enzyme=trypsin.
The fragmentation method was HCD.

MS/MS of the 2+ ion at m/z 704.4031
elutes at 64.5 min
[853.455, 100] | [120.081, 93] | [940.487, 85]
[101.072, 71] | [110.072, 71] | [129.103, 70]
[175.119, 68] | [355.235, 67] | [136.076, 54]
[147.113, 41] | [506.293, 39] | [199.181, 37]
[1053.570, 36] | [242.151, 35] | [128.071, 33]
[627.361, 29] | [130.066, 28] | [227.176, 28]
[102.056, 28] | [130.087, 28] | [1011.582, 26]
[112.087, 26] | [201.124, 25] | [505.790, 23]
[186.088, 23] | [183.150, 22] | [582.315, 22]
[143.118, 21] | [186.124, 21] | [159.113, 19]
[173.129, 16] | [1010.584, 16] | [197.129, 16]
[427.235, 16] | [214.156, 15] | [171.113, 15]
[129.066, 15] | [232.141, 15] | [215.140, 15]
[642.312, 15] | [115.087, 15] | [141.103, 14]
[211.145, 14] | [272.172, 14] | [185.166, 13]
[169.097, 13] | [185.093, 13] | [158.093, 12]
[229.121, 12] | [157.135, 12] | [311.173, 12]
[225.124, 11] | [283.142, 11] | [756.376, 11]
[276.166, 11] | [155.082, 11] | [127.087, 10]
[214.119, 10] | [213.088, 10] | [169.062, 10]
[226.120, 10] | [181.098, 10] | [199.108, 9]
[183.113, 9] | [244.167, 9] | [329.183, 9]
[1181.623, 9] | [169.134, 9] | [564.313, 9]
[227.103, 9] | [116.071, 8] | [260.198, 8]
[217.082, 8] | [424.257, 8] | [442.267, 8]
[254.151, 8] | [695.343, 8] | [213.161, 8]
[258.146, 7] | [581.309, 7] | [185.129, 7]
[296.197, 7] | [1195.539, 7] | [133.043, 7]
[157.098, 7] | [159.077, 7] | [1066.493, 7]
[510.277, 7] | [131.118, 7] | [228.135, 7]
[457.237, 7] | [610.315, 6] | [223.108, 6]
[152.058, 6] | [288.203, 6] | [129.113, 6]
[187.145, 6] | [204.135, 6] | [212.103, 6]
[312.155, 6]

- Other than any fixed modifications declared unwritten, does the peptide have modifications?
  None to report.

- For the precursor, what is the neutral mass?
  Neutral mass: 1406.792 Da; formula: (m/z − 1.00728) × 2.

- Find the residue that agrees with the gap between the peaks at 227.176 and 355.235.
  Here the gap is 128.059, a match for glutamine (Q) with its residue mass of 128.059.

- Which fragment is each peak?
  y1 175.119, y2 232.141, y6 627.361, y8 853.455, y8++ 427.235, y9 940.487, y10 1053.570, y11 1181.623, b2 227.176, b3 355.235, y1-NH3 158.093, y11-H2O++ 582.315, a2 199.181, QIS-H2O internal 311.173, QIS internal 329.183, LQIS internal 442.267, immonium Q 101.072, immonium E 102.056, immonium R-NH3 112.087, immonium R 129.113

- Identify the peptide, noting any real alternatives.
  - ILQISPEGPLQGR [99%]

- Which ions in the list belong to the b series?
  b2 and b3.

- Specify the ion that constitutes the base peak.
  mz=853.455; ion=y8; description=the last 8 residues (PEGPLQGR), charge 1+

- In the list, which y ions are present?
  y1, y2, y6, y8, y9, y10 and y11.